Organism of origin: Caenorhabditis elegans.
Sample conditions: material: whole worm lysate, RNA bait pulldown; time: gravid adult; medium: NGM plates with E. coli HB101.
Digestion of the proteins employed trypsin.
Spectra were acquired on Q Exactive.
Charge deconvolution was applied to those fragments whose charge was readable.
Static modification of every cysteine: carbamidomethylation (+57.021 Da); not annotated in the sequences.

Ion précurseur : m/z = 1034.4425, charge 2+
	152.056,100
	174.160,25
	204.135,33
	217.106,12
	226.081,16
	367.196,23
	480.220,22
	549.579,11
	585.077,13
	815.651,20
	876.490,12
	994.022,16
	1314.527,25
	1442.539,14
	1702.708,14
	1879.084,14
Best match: (pyro)-QRPDYLENEADEEEYGK (prob. 60%); another sequence or form (prob. 40%)
Peak identities: y2 = 204.135 | y3 = 367.196 | b4 = 480.220